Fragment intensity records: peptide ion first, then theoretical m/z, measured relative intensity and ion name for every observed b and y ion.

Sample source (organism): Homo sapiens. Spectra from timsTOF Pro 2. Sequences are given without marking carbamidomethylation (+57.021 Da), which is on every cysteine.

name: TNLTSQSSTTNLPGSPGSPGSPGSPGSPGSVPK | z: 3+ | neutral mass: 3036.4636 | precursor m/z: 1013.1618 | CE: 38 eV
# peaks
292.674 / 74 "y6++"
430.230 / 44 "b4+"
533.780 / 100 "y12++"
577.296 / 73 "y13++"
584.340 / 36 "y6+"
645.320 / 39 "b6+"
654.333 / 84 "y15++"
671.372 / 26 "y7+"
728.394 / 27 "y8+"
732.352 / 36 "b7+"
774.886 / 58 "y18++"
818.402 / 20 "y19++"
819.384 / 32 "b8+"
825.446 / 39 "y9+"
895.439 / 66 "y21++"
912.479 / 42 "y10+"
920.432 / 30 "b9+"
951.981 / 57 "y22++"
969.500 / 44 "y11+"
1009.003 / 63 "y23++"
1021.480 / 26 "b10+"
1066.553 / 36 "y12+"
1135.523 / 22 "b11+"
1210.606 / 50 "y14+"
1248.607 / 65 "b12+"
1307.659 / 23 "y15+"
1489.713 / 32 "b15+"

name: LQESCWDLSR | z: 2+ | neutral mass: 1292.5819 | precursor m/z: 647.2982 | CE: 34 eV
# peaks
242.150 / 48 "b2+"
371.193 / 92 "b3+"
375.235 / 100 "y3+"
490.262 / 84 "y4+"
676.341 / 36 "y5+"
923.404 / 67 "y7+"
1052.447 / 90 "y8+"
1119.478 / 58 "b9+"

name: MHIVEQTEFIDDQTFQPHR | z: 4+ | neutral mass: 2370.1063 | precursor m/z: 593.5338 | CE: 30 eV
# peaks
269.107 / 29 "b2+"
312.178 / 42 "y2+"
382.191 / 45 "b3+"
409.231 / 100 "y3+"
420.208 / 69 "b7++"
457.236 / 43 "y7++"
481.259 / 42 "b4+"
537.289 / 70 "y4+"
572.263 / 79 "y9++"
610.302 / 54 "b5+"
628.805 / 56 "y10++"
684.358 / 40 "y5+"
702.339 / 59 "y11++"
738.360 / 32 "b6+"
785.405 / 21 "y6+"
839.408 / 38 "b7+"
844.385 / 15 "b14++"
881.413 / 44 "y14++"
913.464 / 24 "y7+"
968.451 / 35 "b8+"
1028.491 / 34 "y8+"
1143.518 / 35 "y9+"

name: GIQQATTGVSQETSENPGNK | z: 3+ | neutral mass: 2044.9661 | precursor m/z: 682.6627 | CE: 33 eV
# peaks
415.230 / 100 "y4+"
423.701 / 22 "y8++"
427.230 / 35 "b4+"
498.267 / 56 "b5+"
529.273 / 67 "y5+"
552.252 / 69 "y10++"
599.315 / 37 "b6+"
658.315 / 64 "y6+"
673.813 / 46 "y13++"
700.362 / 37 "b7+"
724.337 / 57 "y14++"
745.348 / 81 "y7+"
757.384 / 82 "b8+"
774.860 / 69 "y15++"
846.395 / 72 "y8+"
856.452 / 86 "b9+"
874.408 / 40 "y17++"
943.484 / 52 "b10+"
975.438 / 71 "y9+"
1071.543 / 43 "b11+"
1103.496 / 47 "y10+"
1190.528 / 37 "y11+"
1200.585 / 33 "b12+"
1346.618 / 31 "y13+"

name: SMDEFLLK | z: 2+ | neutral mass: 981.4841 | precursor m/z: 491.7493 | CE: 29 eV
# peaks
260.197 / 28 "y2+"
463.149 / 28 "b4+"
520.349 / 26 "y4+"
610.218 / 29 "b5+"
649.392 / 32 "y5+"
764.419 / 100 "y6+"
895.459 / 29 "y7+"

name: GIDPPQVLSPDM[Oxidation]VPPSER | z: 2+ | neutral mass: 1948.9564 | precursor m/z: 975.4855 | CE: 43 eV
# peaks
391.194 / 100 "y3+"
585.299 / 46 "y5+"
608.304 / 41 "b6+"
707.372 / 33 "b7+"
820.456 / 49 "b8+"
1119.568 / 24 "b11+"

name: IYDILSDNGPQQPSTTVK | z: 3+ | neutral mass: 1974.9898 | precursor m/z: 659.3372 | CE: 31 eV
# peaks
277.155 / 19 "b2+"
380.714 / 25 "y7++"
392.182 / 81 "b3+"
448.277 / 13 "y4+"
493.269 / 49 "y9++"
505.266 / 47 "b4+"
521.780 / 28 "y10++"
535.309 / 31 "y5+"
578.801 / 13 "y11++"
618.350 / 9 "b5+"
632.361 / 100 "y6+"
679.831 / 17 "y13++"
705.382 / 7 "b6+"
736.373 / 12 "y14++"
760.420 / 25 "y7+"
792.915 / 16 "y15++"
820.409 / 13 "b7+"
850.429 / 21 "y16++"
888.479 / 11 "y8+"
931.960 / 22 "y17++"
934.452 / 6 "b8+"
985.531 / 6 "y9+"
991.473 / 14 "b9+"
1042.553 / 13 "y10+"
1156.596 / 8 "y11+"
1216.584 / 13 "b11+"
1271.623 / 11 "y12+"

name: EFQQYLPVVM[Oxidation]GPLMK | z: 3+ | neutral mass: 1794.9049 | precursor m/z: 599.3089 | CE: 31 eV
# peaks
278.153 / 61 "y2+"
494.272 / 100 "y9++"
545.312 / 63 "y5+"
696.299 / 55 "b5+"
791.415 / 59 "y7+"
890.484 / 44 "y8+"
987.537 / 50 "y9+"

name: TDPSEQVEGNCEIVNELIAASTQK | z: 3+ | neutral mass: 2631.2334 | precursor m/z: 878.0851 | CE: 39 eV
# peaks
376.219 / 95 "y3+"
463.251 / 88 "y4+"
530.209 / 96 "b5+"
537.793 / 43 "y10++"
605.325 / 100 "y6+"
658.268 / 90 "b6+"
718.409 / 67 "y7+"
757.336 / 70 "b7+"
831.493 / 88 "y8+"
886.379 / 83 "b8+"
943.400 / 59 "b9+"
960.536 / 48 "y9+"
1074.579 / 63 "y10+"
1173.647 / 37 "y11+"
1217.474 / 57 "b11+"

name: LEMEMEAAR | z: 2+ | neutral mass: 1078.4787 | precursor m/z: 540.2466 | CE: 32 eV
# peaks
243.134 / 40 "b2+"
317.193 / 40 "y3+"
374.174 / 25 "b3+"
446.236 / 45 "y4+"
577.276 / 100 "y5+"
706.319 / 88 "y6+"
837.359 / 90 "y7+"
966.402 / 28 "y8+"

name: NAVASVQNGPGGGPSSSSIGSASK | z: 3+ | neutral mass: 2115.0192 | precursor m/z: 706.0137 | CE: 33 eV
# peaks
285.156 / 66 "b3+"
356.193 / 48 "b4+"
392.214 / 44 "y4+"
443.225 / 41 "b5+"
449.235 / 29 "y5+"
504.254 / 100 "y11++"
532.765 / 50 "y12++"
542.293 / 39 "b6+"
561.275 / 27 "y13++"
562.320 / 35 "y6+"
638.312 / 7 "y15++"
649.352 / 32 "y7+"
666.823 / 51 "y16++"
670.352 / 31 "b7+"
723.845 / 44 "y17++"
736.384 / 12 "y8+"
784.395 / 33 "b8+"
787.874 / 48 "y18++"
823.416 / 40 "y9+"
837.408 / 45 "y19++"
841.416 / 29 "b9+"
880.924 / 49 "y20++"
910.448 / 32 "y10+"
916.443 / 31 "y21++"
965.977 / 31 "y22++"
995.490 / 24 "b11+"
1007.500 / 30 "y11+"
1052.512 / 34 "b12+"
1064.522 / 23 "y12+"
1109.533 / 17 "b13+"
1121.543 / 30 "y13+"
1178.565 / 19 "y14+"
1275.618 / 15 "y15+"

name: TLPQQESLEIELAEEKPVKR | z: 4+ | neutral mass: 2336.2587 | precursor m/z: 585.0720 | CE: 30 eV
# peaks
215.139 / 62 "b2+"
440.250 / 35 "b4+"
443.261 / 41 "y7++"
478.780 / 100 "y8++"
499.335 / 29 "y4+"
535.322 / 44 "y9++"
599.843 / 71 "y10++"
627.430 / 56 "y5+"
656.385 / 50 "y11++"
697.352 / 62 "b6+"
720.906 / 50 "y12++"
756.473 / 44 "y6+"
777.448 / 36 "y13++"
784.384 / 27 "b7+"
820.965 / 27 "y14++"
885.515 / 23 "y7+"
949.515 / 40 "y16++"
956.552 / 31 "y8+"
1013.544 / 42 "y17++"
1026.510 / 33 "b9+"
1139.594 / 37 "b10+"
1440.806 / 13 "y12+"

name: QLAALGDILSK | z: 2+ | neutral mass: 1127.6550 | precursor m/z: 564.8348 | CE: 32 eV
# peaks
234.145 / 98 "y2+"
242.150 / 86 "b2+"
313.187 / 51 "b3+"
347.229 / 43 "y3+"
384.224 / 75 "b4+"
460.313 / 100 "y4+"
497.308 / 61 "b5+"
554.330 / 57 "b6+"
575.340 / 29 "y5+"
632.361 / 97 "y6+"
745.445 / 65 "y7+"
782.441 / 47 "b8+"
816.483 / 61 "y8+"
887.520 / 98 "y9+"
1000.604 / 59 "y10+"

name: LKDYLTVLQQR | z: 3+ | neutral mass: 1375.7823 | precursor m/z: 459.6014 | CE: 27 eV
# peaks
317.184 / 37 "b5++"
357.213 / 81 "b3+"
431.236 / 68 "y3+"
544.320 / 68 "y4+"
643.389 / 100 "y5+"
734.408 / 76 "b6+"
833.477 / 63 "b7+"